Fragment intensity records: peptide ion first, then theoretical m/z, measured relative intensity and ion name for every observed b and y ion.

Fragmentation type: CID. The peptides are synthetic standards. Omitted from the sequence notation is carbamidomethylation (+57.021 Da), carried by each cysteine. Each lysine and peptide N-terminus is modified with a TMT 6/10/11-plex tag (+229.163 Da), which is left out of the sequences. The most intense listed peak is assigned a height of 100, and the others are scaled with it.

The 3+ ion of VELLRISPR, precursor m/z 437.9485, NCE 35
175.119:8% y1
236.648:2% y4^2+
272.172:6% y2
314.698:3% y5^2+
329.239:7% b1
359.204:16% y3
371.240:3% y6^2+
420.779:34% b5^2+
427.782:100% y7^2+
458.281:45% b2
472.288:32% y4
477.321:4% b6^2+
492.303:9% y8^2+
520.837:55% b7^2+
569.363:19% b8^2+
571.365:35% b3
684.449:6% b4

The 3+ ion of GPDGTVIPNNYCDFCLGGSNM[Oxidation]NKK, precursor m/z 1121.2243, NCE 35
376.276:11% y1
499.271:58% b3
554.831:5% y5^2+
655.369:11% y8^2+
657.341:11% b5
756.409:32% b6
847.577:5% y3
865.460:26% y11^2+
869.493:100% b7
922.974:5% y12^2+
1080.589:11% b9
1084.521:21% y14^2+
1194.632:11% b10
1247.090:47% y17^2+
1303.632:16% y18^2+
1309.730:16% y8
1353.166:5% y19^2+
1422.814:11% y9
1432.201:84% y21^2+
1493.698:11% b23^2+
1632.753:26% b13

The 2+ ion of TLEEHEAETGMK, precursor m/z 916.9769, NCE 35
331.218:18% b1
376.276:28% y1
444.302:22% b2
484.748:2% b6^2+
507.316:13% y2
520.267:4% b7^2+
564.338:41% y3
566.287:5% y8^2+
573.345:60% b3
584.788:2% b8^2+
630.808:3% y9^2+
663.822:7% b10^2+
665.385:87% y4
695.330:1% y10^2+
702.387:90% b4
751.872:7% y11^2+
794.428:40% y5
839.446:70% b5
865.465:100% y6
968.489:74% b6
994.508:66% y7
1039.526:37% b7
1131.567:87% y8
1168.568:50% b8
1260.609:40% y9
1269.616:10% b9
1326.637:10% b10
1389.652:17% y10
1457.678:15% b11
1502.736:14% y11

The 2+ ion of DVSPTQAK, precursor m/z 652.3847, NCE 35
338.713:3% y4^2+
345.197:74% b1
376.276:41% y1
444.266:45% b2
447.313:24% y2
480.290:2% y7^2+
531.298:74% b3
575.371:13% y3
628.350:6% b4
676.419:3% y4
729.398:10% b5
773.472:100% y5
857.457:17% b6
860.504:71% y6
928.494:18% b7
959.572:39% y7